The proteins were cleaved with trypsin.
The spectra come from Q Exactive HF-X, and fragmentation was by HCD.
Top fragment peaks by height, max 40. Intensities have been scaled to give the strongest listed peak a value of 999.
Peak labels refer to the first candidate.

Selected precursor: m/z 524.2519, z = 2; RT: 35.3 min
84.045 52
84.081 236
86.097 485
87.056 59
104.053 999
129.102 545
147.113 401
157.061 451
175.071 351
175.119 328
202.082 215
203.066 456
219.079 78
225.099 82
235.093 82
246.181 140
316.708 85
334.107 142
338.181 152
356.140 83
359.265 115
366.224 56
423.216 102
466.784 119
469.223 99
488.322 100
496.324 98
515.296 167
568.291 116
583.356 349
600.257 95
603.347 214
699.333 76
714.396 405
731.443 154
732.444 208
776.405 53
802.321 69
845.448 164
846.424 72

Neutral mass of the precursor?
1046.489 Da, which is the difference m/z − 1.00728 multiplied by 2.

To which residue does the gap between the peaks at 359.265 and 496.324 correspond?
The distance between the peaks is 137.059, which fits the residue mass of histidine (H), 137.059.

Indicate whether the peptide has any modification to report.
No modifications to list.

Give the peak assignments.
y1+ 147.113, y2+ 246.181, y3+ 359.265, y4+ 496.324, y5+ 583.356, y6+ 714.396, b2+ 203.066, b3+ 334.107, b7+ 802.321, y1-H2O+ 129.102, a2+ 175.071, internal MS 219.079, internal SH 225.099, internal SHL 338.181, internal MSH 356.140, internal MSHL 469.223, K-NH3 immonium 84.081, L/I immonium 86.097, M immonium 104.053

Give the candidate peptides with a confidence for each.
SDMMSHLVK
Est. probability: 99%